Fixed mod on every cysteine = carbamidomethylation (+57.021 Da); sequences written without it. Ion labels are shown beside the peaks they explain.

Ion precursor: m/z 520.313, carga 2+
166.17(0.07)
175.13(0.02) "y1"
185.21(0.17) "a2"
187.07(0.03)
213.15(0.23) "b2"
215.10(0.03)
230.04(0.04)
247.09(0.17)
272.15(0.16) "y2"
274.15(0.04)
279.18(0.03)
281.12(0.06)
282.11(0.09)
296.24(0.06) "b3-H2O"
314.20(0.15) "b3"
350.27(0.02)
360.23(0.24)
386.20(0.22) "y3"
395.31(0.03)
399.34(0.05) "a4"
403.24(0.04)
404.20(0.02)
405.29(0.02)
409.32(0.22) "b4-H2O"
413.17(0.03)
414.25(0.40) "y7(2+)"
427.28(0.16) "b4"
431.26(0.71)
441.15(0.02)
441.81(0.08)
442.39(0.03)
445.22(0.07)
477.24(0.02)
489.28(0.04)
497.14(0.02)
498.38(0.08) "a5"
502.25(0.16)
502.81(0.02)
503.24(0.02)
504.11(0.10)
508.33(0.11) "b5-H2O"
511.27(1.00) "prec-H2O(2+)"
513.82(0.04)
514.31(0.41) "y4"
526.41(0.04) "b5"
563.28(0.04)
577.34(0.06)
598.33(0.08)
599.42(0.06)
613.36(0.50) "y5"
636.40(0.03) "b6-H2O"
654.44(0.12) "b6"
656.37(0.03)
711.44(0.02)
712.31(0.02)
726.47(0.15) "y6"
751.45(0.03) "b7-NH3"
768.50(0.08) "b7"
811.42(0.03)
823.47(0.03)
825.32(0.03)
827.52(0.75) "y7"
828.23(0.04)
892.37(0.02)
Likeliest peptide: LVTIVQNPR [0.99]
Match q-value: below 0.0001; Protein: 40S ribosomal protein S18 (AB1Y20_019930, A0AB34JVX1); Location: 68-76; Neutral mass: 1038.611 Da

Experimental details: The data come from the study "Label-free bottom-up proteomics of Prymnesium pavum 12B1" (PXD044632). Sample origin: Prymnesium parvum. Experimental condition: strain: 12B1; material: lyophilized cell pellet; extract: tryptic peptides (urea/SDS lysate). The digest was prepared with trypsin. Instrument used: Orbitrap Fusion. Fragmentation used: CID. Low-resolution MS/MS; allow 0.5 m/z on fragment masses.